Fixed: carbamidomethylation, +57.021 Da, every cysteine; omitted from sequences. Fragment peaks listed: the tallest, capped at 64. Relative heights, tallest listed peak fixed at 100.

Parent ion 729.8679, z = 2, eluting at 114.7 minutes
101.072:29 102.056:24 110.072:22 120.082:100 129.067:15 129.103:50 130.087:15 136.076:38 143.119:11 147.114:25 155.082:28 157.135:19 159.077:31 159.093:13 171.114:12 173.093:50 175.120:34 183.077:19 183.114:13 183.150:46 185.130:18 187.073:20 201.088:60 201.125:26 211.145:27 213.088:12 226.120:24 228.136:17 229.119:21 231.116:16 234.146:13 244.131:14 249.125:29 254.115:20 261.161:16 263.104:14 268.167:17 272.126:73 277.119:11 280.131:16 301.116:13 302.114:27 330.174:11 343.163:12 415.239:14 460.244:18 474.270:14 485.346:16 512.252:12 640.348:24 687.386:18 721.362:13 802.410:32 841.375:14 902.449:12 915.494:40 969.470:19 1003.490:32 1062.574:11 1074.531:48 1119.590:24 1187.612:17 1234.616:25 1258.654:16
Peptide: EAALATFDKPINF plus a sodium ion in place of a proton (+21.982 Da), site not determined
Match confidence: probable, 90%
Also possible: n/a
From protein: Dihydrolipoyl dehydrogenase (LPD1, Q59RQ6); Position in protein: 479-491; Species: Candida albicans; Precursor neutral mass: 1457.721 Da
Peaks accounted for: a1 = 102.056, imm F = 120.082, a2 = 173.093, b2-H2O = 183.077, b2 = 201.088, a3 = 244.131, b3-H2O = 254.115, y2-NH3 = 263.104, b3 = 272.126, y2 = 280.131, precursor-NH3++ = 721.362, b8 = 841.375, y7 = 902.449, b9 = 969.470, y8 = 1003.490, y9 = 1074.531, y10 = 1187.612, y11 = 1258.654

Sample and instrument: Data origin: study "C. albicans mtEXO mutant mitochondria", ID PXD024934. The sample comes from Candida albicans. Experimental condition: material: isolated mitochondria; extract: FASP trypsin digest. Protease used: trypsin. Instrument: LTQ Orbitrap Elite; fragmentation: HCD.